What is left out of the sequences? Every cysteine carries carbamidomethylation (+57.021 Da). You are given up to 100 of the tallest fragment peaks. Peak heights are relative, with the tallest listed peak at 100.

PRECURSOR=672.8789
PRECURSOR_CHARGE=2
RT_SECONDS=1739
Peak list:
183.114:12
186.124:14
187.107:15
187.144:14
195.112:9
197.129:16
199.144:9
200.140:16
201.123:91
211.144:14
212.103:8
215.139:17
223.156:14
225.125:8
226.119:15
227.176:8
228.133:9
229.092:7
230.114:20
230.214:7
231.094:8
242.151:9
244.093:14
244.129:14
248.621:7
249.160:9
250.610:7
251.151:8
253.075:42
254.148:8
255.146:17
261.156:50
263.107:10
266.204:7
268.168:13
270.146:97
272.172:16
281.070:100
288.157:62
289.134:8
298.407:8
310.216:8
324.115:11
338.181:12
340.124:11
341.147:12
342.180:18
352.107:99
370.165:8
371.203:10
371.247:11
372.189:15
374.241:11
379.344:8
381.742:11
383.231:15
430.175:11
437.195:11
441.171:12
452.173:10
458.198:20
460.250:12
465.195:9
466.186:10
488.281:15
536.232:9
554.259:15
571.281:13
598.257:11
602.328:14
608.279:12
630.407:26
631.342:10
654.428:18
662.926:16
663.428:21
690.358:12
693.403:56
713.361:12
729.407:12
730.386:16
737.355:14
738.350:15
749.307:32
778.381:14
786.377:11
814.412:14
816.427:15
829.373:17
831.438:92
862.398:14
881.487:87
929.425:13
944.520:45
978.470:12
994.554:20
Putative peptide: SLSLITQNNINK
Conf.: very strong, 99%
Lower-ranked matches: none
Modifications: none
Theoretical neutral mass: 1343.7409 Da
Precursor error: +1.8 ppm
Matched intensity: 32%
Measured neutral mass: 1343.743 Da
Order not fixed by the main ion series: S1-L2, N11-K12
Ion assignments: 183.114 [b(2)-H2O], 201.123 [b(2)], 244.129 [y(2)-NH3], 261.156 [y(2)], 270.146 [b(3)-H2O], 288.157 [b(3)], 342.180 [int. NNI], 374.241 [y(3)], 383.231 [b(4)-H2O], 458.198 [int. TQNN], 488.281 [y(4)], 602.328 [y(5)], 713.361 [y(6)-NH3], 730.386 [y(6)], 814.412 [y(7)-NH3], 831.438 [y(7)], 944.520 [y(8)]

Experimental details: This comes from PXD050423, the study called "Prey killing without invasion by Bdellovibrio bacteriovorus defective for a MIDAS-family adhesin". The sample: organism: Escherichia coli prey with Bdellovibrio bacteriovorus predator; strain: B. bacteriovorus HD100 Δbd0875 on E. coli S17-1; material: empty bdelloplasts enriched by Percoll gradient; genotype: predator deletion of bd0875 (MIDAS adhesin). enzyme=trypsin. Acquisition: HCD on Q Exactive.